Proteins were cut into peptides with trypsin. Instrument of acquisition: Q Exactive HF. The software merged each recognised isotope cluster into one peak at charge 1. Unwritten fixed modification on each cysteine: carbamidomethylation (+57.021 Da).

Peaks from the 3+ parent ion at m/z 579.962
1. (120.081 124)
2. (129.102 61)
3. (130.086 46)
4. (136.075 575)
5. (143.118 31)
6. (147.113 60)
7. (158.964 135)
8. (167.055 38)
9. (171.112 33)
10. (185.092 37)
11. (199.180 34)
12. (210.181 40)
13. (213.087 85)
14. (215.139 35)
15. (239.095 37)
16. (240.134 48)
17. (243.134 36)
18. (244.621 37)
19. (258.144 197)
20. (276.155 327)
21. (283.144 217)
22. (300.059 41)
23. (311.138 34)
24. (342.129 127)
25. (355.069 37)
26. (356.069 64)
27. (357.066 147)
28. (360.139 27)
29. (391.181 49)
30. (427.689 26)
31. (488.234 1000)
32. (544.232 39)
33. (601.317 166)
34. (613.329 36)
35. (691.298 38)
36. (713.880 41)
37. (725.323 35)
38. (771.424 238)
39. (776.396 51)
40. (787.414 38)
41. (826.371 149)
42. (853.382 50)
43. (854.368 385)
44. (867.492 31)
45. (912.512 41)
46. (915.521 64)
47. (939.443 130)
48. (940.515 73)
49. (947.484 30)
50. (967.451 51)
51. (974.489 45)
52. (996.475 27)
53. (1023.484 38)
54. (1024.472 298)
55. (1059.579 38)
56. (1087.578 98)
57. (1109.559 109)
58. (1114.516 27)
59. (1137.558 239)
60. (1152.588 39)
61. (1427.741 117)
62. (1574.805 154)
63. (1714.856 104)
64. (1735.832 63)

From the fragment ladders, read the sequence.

For precursor m/z 579.962 and charge 3+: neutral mass 1736.864 Da.

y series, C-terminal residue first, counted from water plus a proton (19.018):
y1 147.113: +128.095 = K
y2 276.155: +129.042 = E
y3 391.181: +115.026 = D
y4 488.234: +97.053 = P
y5 601.317: +113.083 = L/I
y7 771.424: +170.107 = tentatively A + V, or G + L/I, order unknown
y? 1427.741: +656.317 = a gap, left open
y? 1574.805: +147.064 = F
MH+ - last y ion: 163.07 = Y

b ladder, read from the N-terminal end, beginning with a proton (1.007):
b2 311.138: +310.131 = tentatively F + Y, order unknown
b? 725.323: +414.185 = a gap, left open
b? 854.368: +129.045 = a mass that would fit E
b? 967.451: +113.083 = L/I
b? 1024.472: +57.021 = G
b? 1137.558: +113.086 = L/I

These steps get as far as YF<gap 414.185><gap 129.045>LGLLPDEK, leaving the gaps open. L is written for L/I.

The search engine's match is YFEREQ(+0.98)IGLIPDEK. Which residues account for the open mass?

Gap 414.185 -> ERE (414.186)
Gap 129.045 -> Q(+0.98) (129.043)
Whole peptide: calculated 1736.862 Da, measured 1736.864.

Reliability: secure
Fragment annotation: 147.113 -> y1, 276.155 -> y2, 391.181 -> y3, 488.234 -> y4, 244.621 -> y4++, 601.317 -> y5, 771.424 -> y7, 1427.741 -> y12, 1574.805 -> y13, 311.138 -> b2, 725.323 -> b5, 854.368 -> b6, 427.689 -> b6++, 967.451 -> b7, 1024.472 -> b8, 1137.558 -> b9, 129.102 -> y1-H2O, 130.086 -> y1-NH3, 258.144 -> y2-H2O, 283.144 -> a2, 826.371 -> a6, 996.475 -> a8, 1109.559 -> a9, 143.118 -> int. IG-CO, 171.112 -> int. IG, 185.092 -> int. PD-CO, 213.087 -> int. PD, 215.139 -> int. Q(+0.98)I-CO, 243.134 -> int. Q(+0.98)I, 342.129 -> int. PDE, 544.232 -> int. EREQ(+0.98), 120.081 -> imm F, 136.075 -> imm Y